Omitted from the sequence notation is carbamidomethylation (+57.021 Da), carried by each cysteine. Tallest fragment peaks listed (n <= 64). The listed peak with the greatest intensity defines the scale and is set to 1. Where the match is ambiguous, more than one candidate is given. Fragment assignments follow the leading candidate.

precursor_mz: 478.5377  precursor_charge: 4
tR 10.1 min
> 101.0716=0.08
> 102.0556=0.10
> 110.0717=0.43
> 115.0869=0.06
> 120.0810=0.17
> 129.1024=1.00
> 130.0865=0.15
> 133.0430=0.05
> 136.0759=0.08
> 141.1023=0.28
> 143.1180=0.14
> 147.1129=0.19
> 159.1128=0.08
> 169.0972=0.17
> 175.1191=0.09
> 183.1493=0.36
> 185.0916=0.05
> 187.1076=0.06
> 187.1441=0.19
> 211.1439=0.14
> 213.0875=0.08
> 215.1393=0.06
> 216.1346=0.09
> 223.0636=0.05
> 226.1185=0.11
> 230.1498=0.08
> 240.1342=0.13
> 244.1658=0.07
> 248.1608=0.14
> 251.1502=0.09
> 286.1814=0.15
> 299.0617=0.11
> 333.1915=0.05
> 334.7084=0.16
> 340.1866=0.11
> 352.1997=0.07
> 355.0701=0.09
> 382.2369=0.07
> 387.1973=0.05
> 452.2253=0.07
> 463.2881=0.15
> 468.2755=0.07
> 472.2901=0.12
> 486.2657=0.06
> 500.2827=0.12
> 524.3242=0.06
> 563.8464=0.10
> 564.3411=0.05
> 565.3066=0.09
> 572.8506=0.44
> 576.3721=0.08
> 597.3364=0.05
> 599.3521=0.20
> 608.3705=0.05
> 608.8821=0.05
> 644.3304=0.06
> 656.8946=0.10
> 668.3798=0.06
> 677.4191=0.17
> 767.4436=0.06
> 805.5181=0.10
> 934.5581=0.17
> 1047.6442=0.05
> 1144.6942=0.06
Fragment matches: y1 = 147.1129 | y2 = 248.1608 | y4 = 463.2881 | y5 = 576.3721 | y6 = 677.4191 | y7 = 805.5181 | y8 = 934.5581 | y9 = 1047.6442 | y9^2 = 524.3242 | y10 = 1144.6942 | y10^2 = 572.8506 | y10^3 = 382.2369 | y11^2 = 608.3705 | y12^2 = 656.8946 | b2 = 187.1076 | b5 = 486.2657 | b6 = 599.3521 | b8 = 767.4436 | b13^2 = 668.3798 | y1-H2O = 129.1024 | y1-NH3 = 130.0865 | y2-H2O = 230.1498 | y10-H2O^2 = 563.8464 | y10-NH3^2 = 564.3411 | b2-H2O = 169.0972 | a2 = 159.1128 | int. PIE = 340.1866 | int. SNKG = 387.1973 | immonium E = 102.0556
Peptide candidates: {"VSNKGLPAPIEKTISKTK": "99%"}
Modifications: none
Formula: C85H151N23O26
Precursor error: +0.9 ppm
Share of listed intensity explained: 51%
Bonds covered: 13 of 17
From protein: Immunoglobulin heavy constant gamma 2 (IGHG2, P01859)
Position in protein: 202-219
Species: Homo sapiens

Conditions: The sample material stems from Homo sapiens. Conditions of this sample: material: PBMC supernatant (secretome). Enzyme used for proteolysis: trypsin. Fragmented by HCD.